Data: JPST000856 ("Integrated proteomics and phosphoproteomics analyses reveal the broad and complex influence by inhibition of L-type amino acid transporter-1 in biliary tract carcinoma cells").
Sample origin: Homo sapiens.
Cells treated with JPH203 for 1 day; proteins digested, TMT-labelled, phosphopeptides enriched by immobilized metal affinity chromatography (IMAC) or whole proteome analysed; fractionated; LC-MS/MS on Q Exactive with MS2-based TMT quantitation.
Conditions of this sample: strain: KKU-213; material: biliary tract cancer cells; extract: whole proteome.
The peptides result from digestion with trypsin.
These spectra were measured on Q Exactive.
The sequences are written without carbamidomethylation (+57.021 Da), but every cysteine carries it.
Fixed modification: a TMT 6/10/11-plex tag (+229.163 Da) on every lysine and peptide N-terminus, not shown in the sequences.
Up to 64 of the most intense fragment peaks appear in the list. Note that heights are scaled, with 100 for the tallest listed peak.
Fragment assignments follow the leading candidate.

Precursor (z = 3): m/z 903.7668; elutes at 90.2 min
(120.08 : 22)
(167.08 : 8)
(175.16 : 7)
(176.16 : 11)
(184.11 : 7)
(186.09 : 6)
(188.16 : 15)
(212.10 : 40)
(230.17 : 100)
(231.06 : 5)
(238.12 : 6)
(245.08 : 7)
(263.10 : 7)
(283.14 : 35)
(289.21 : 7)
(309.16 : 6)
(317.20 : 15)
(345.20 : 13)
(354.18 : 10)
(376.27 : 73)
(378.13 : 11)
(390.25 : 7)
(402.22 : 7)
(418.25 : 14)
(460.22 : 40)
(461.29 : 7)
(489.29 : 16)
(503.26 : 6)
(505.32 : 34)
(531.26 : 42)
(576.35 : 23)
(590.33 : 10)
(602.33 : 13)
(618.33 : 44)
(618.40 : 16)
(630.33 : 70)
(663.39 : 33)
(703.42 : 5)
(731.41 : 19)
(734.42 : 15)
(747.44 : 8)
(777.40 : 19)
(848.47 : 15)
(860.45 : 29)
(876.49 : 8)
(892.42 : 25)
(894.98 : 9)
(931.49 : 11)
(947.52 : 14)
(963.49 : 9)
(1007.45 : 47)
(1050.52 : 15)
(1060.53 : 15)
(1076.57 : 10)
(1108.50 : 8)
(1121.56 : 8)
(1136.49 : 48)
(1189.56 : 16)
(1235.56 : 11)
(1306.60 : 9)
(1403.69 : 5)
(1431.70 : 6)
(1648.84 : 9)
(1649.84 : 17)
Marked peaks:
m/z 376.27: y1 +K
m/z 505.32: y2 +E
m/z 576.35: y3 +A
m/z 663.39: y4 +S
m/z 734.42: y5 +A
m/z 848.47: y6 +N
m/z 963.49: y7 +D
m/z 1050.52: y8 +S
m/z 1121.56: y9 +A
m/z 1403.69: y12 +PNA
m/z 345.20: b1 +D
m/z 460.22: b2 +D
m/z 531.26: b3 +A
m/z 630.33: b4 +V
m/z 777.40: b5 +F
m/z 892.42: b6 +D
m/z 1007.45: b7 +D
m/z 1136.49: b8 +E
m/z 1235.56: b9 +V
m/z 1306.60: b10 +A
m/z 317.20: a1
m/z 503.26: a3
m/z 602.33: a4
m/z 1108.50: a8
m/z 184.11: PN-CO internal
m/z 186.09: NA internal
m/z 212.10: PN internal
m/z 231.06: DD internal
m/z 245.08: DE internal
m/z 263.10: FD internal
m/z 283.14: APN internal
m/z 354.18: APNA internal
m/z 378.13: FDD internal
m/z 120.08: Imm-F
m/z 230.17: whole tag
Sequences that fit:
  DDAVFDDEVAPNAASDNASAEK (99%)
Modified residues: only the fixed ones
Precursor mass error: -1.2 ppm
Share of listed intensity explained: 71%
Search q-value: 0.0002
Taxon: Homo sapiens